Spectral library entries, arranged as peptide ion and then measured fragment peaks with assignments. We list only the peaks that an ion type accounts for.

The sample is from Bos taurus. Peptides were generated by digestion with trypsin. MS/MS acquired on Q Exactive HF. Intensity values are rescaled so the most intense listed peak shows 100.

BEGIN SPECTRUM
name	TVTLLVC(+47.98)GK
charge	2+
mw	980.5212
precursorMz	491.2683
        mass    INTENSITY   Annotation
      72.081           23        imm V
      74.061           14           a1
      84.081           20     imm K-17
      86.097           89      imm L/I
     129.102           24        y1-18
     130.086           10        y1-17
     147.113           30           y1
     173.128          100           a2
     187.144           11    int TL-28
     201.124           42           b2
     204.135           51           y2
     213.161            5       int LV
     215.139           10       int TL
     284.162            7        b3-18
     302.171            7           b3
     328.223            8      int TLL
     355.128           60           y3
     397.245            9        b4-18
     427.290            9     int VTLL
     454.197           16           y4
     567.282           11           y5
END SPECTRUM
How sure: 90%

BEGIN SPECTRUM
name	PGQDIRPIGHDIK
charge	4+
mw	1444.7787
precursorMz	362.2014
        mass    INTENSITY   Annotation
     101.071           13        imm Q
     110.071           82        imm H
     127.087           13           a2
     129.102          100        y1-18
     130.086           46        y1-17
     147.113           97           y1
     155.081           21           b2
     186.087           13       int GQ
     244.092           11       int QD
     253.093           22       int HD
     256.645           17         y4^2
     260.196           93           y2
     270.191           16       int IR
     283.140           35           b3
     301.113           15      int GQD
     310.113           21      int GHD
     334.179           15         b6^2
     350.213           60         y9^3
     375.223           17           y3
     396.204           15        b11^3
     398.167           82           b4
     467.755           15         b9^2
     468.270            9         y8^2
     480.330            9     int IRPI
     520.248           17    int PIGHD
     524.817           21         y9^2
     569.302           23           y5
     582.327           21        y10^2
     637.851            9     y11-17^2
END SPECTRUM
How sure: 99%

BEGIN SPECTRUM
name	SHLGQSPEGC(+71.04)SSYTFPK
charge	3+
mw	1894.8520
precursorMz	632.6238
        mass    INTENSITY   Annotation
     136.076           14        imm Y
     147.113           14           y1
     171.112            7       int LG
     187.070            7       int EG
     199.108           17    int PE-28
     204.080           14 int GC(+71.04)-28
     225.099           47           b2
     226.154           17        y2-18
     227.102           44       int PE
     232.073            8 int GC(+71.04)
     244.165          100           y2
     284.124           22      int PEG
     338.181           45           b3
     345.666            7      b7-17^2
     354.177           11         b7^2
     386.205            8     int LGQS
     391.232           18           y3
     395.206            9           b4
     436.227            7     int HLGQ
     438.700            7      b9-17^2
     492.276           27           y4
     523.265           32           b5
     582.299           10           a6
     592.284           55        b6-18
     593.277           19        b6-17
     610.293           93           b6
     635.278            9     y11-17^2
     643.790           29        y11^2
     655.352           29           y5
     742.384           34           y6
     829.407           83           y7
     836.383           13           b8
     875.392            8        b16^2
     893.410           24           b9
    1003.454           23           y8
    1060.473           40           y9
    1067.469            9          b10
    1189.507           12          y10
    1286.556            8          y11
END SPECTRUM
How sure: 99%